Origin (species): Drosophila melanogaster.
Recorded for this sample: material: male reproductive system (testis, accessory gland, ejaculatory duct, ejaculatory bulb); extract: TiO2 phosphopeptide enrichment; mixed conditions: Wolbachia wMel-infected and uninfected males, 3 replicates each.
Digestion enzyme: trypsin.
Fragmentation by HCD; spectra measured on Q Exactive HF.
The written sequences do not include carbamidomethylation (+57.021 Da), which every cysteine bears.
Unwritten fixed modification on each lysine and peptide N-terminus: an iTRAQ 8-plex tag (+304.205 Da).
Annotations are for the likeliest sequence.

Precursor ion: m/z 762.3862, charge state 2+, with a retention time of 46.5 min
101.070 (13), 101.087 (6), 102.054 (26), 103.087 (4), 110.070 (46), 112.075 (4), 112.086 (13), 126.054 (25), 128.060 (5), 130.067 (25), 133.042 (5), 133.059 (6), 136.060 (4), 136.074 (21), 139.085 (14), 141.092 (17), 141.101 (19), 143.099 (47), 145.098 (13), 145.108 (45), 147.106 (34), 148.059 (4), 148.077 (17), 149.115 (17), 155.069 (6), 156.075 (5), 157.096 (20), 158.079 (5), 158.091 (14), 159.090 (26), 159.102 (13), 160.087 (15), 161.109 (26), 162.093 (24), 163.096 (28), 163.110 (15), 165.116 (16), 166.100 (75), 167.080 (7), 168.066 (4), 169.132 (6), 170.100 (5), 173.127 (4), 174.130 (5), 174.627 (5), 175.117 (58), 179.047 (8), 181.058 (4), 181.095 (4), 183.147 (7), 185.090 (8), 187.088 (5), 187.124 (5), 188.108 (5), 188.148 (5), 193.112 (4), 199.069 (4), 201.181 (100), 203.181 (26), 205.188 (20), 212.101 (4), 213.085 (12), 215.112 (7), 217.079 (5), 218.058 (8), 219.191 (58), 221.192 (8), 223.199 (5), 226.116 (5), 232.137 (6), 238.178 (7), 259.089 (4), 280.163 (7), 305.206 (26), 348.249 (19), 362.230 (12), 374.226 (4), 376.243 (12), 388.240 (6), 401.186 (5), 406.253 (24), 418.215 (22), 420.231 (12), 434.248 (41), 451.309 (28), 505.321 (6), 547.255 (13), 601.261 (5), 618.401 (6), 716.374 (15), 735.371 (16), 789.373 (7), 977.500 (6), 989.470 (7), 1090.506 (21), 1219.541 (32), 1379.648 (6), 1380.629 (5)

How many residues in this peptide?
Number of residues: 10.

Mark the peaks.
| m/z | ion |
|---|---|
| 175.117 | y1+ +R |
| 232.137 | y2+ +G |
| 418.215 | y3+ +W |
| 547.255 | y4+ +E |
| 789.373 | y6+ +LE |
| 989.470 | y8+ +AE |
| 1090.506 | y9+ +T |
| 434.248 | b1+ +E |
| 735.371 | b4+ +TAE |
| 977.500 | b6+ +LE |
| 158.091 | y1-NH3+ |
| 215.112 | y2-NH3+ |
| 401.186 | y3-NH3+ |
| 406.253 | a1+ |
| 102.054 | imm E |
| 112.086 | imm R-NH3 |
| 159.090 | imm W |

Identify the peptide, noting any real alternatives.
ETAELEEWGR [0.99]

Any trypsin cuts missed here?
No missed cleavages.